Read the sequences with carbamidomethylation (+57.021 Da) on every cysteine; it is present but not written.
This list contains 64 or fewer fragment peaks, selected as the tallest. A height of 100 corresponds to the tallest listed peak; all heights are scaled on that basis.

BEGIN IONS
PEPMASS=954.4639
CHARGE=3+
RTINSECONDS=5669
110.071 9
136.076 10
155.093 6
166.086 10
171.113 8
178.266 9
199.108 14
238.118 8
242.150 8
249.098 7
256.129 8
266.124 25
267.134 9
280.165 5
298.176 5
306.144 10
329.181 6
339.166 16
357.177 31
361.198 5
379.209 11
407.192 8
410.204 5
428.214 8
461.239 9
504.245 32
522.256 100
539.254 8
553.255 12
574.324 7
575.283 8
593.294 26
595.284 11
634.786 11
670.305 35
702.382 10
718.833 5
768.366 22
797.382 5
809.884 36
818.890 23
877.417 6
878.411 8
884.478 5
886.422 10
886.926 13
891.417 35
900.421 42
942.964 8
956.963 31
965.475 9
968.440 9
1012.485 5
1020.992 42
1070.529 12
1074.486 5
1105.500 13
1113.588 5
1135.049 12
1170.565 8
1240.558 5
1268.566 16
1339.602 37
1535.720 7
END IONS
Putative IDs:
- HQITDTTNGHYAPVTYIQVEAPTGTF (99%)
Modified residues: none
Elemental formula: C128H189N33O42
Precursor mass error: +1.1 ppm
Bond coverage: 19 of 25
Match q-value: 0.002
Protein match: Glutamyl endopeptidase (sspA, P0C1U8)
Protein's organism: Staphylococcus aureus
Observed mass: 2860.370 Da
Specificity: one end was not made by the enzyme
Residues the ladder does not order: H1-Q2, T4-D5, N8-G9, P22-G24
Ion assignments:
522.256  y5
900.421  b16(2+)
1020.992  b18(2+)
1339.602  b12
809.884  b15-H2O(2+)
670.305  b12(2+)
891.417  b16-H2O(2+)
504.245  y5-H2O
357.177  int. QVE
956.963  b17(2+)
593.294  y6
266.124  b2
818.890  b15(2+)
768.366  b14(2+)
339.166  int. QVE-H2O
1268.566  b11
199.108  int. PT
1105.500  b10
1135.049  b20(2+)
553.255  b10(2+)
1070.529  b19(2+)
634.786  b11(2+)
595.284  b5
379.209  b3
702.382  int. PVTYIQ
166.086  y1
136.076  immonium Y
306.144  y3-H2O
110.071  immonium H
968.440  b9
461.239  int. PVTY
267.134  y2
428.214  int. QVEA
171.113  int. PT-CO
238.118  int. PTG-H2O
407.192  y4-H2O
575.283  y6-H2O
256.129  int. PTG
1170.565  b21(2+)
242.150  int. QI
574.324  int. PVTYI
1535.720  b14
249.098  b2-NH3
1012.485  b18-NH3(2+)
280.165  int. PVT-H2O
298.176  int. PVT
797.382  b7
361.198  b3-H2O
718.833  b13(2+)

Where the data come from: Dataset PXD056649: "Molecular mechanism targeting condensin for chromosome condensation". The sample was obtained from Saccharomyces cerevisiae. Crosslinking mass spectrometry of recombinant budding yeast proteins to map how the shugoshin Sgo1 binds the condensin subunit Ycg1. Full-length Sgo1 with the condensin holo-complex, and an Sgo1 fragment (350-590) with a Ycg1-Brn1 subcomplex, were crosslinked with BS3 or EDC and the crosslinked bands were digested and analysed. Conditions of this sample: material: recombinant full-length Sgo1 with condensin holo-complex; treatment: BS3 crosslinking; extract: gel band, GluC then trypsin digest. Proteins were subjected to digestion with trypsin. The peptides were measured on Orbitrap Fusion Lumos.